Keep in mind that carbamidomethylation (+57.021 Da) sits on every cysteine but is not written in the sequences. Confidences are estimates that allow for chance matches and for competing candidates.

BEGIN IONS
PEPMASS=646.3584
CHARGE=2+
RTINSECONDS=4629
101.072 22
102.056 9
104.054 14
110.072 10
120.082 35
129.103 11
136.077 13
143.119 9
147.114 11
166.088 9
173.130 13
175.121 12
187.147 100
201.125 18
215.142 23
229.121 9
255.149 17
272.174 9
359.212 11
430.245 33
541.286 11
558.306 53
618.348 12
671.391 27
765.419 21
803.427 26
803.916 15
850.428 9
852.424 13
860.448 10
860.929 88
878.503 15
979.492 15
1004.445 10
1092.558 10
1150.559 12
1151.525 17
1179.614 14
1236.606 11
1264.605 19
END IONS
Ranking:
1) ENGLLFLEASAK, leaning
Measured neutral mass: 1290.702 Da
Peak identities:
ion	m/z
y1	147.114
y6	618.348
y7	765.419
y8	878.503
y1-H2O	129.103
y2-NH3	201.125
a1	102.056
F immonium	120.082

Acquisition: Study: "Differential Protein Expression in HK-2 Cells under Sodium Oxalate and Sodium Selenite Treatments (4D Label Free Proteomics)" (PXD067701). This sample is of Homo sapiens origin. Proteins were digested with trypsin. Spectra from Q Exactive, fragmentation method HCD.